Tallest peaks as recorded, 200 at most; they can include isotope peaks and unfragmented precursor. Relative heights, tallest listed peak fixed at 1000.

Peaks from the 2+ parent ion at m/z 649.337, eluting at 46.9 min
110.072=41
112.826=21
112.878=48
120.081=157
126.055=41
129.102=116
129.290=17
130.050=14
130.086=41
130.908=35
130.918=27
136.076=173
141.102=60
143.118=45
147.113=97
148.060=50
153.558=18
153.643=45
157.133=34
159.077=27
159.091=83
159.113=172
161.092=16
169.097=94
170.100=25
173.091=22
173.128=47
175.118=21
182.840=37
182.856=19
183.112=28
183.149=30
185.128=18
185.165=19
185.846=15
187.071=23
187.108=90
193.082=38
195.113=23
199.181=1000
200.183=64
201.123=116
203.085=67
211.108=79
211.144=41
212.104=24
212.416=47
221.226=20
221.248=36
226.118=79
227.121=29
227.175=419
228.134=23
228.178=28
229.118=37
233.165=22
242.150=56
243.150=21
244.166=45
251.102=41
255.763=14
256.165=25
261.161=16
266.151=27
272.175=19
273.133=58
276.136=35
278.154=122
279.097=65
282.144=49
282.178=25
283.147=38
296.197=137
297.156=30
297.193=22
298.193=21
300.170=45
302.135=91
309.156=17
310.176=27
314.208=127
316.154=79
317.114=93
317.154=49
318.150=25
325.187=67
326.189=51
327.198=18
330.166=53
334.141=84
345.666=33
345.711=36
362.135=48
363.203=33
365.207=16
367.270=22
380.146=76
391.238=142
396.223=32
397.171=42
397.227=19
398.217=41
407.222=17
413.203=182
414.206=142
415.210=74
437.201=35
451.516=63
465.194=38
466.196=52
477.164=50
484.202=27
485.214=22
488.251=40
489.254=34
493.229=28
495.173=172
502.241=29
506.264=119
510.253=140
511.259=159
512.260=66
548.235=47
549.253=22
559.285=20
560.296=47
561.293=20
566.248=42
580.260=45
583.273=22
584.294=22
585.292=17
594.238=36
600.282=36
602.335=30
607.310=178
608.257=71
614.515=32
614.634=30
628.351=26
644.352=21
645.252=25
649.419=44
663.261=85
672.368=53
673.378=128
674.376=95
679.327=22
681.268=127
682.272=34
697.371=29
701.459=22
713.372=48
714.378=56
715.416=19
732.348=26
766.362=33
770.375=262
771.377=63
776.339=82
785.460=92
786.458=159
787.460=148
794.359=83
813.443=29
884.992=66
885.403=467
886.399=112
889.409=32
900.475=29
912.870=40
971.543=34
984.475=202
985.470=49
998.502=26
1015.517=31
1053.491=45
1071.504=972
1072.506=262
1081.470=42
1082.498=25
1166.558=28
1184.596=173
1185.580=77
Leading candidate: ILSVDYTDIMK 99%
Modifications: none | Calculated monoisotopic mass: 1296.6635 Da | Bonds covered: 10 of 10 | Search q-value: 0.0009 | Neutral mass: 1296.659 Da | Order taken from the database: none
Assigned peaks: 147.113 is y_1, 278.154 is y_2, 391.238 is y_3, 506.264 is y_4, 607.310 is y_5, 770.375 is y_6, 885.403 is y_7, 984.475 is y_8, 1071.504 is y_9, 1184.596 is y_10, 227.175 is b_2, 314.208 is b_3, 129.102 is y_1-H2O, 130.086 is y_1-NH3, 488.251 is y_4-H2O, 1053.491 is y_9-H2O, 296.197 is b_3-H2O, 199.181 is a_2, 159.113 is internal SV-CO, 169.097 is internal SV-H2O, 173.128 is internal LS-CO, 183.112 is internal LS-H2O, 187.108 is internal SV, 201.123 is internal LS, 229.118 is internal DI, 251.102 is internal DY-CO, 279.097 is internal DY, 302.135 is internal SVD, 330.166 is internal TDI, 362.135 is internal DYT-H2O, 380.146 is internal DYT, 493.229 is internal YTDI, 495.173 is internal DYTD, 136.076 is imm Y, 170.100 is internal SV-H2O M+1, 200.183 is a_2 M+1, 228.178 is b_2 M+1, 771.377 is y_6 M+1, 886.399 is y_7 M+1, 985.470 is y_8 M+1, 1072.506 is y_9 M+1

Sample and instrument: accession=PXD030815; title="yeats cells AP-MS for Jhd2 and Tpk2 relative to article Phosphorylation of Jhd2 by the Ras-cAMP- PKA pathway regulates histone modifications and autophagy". Sample from Saccharomyces cerevisiae. The study asks how glucose availability, via the Ras-cAMP-PKA pathway, regulates histone H3K4 trimethylation through phosphorylation of the demethylase Jhd2 by the PKA subunit Tpk2. Affinity purification-mass spectrometry of tagged Jhd2 and Tpk2 from yeast was used to find interacting proteins and to map Jhd2 phosphorylation sites (S321, S340). Conditions of this sample: material: affinity-purified protein complexes from cell lysate; medium: YPD rich medium; time: grown to OD600 1.0; extract: anti-FLAG or IgG bead affinity purification, on-bead trypsin digest. The digesting enzyme was trypsin. MS2 spectra: HCD, acquired on Q Exactive HF.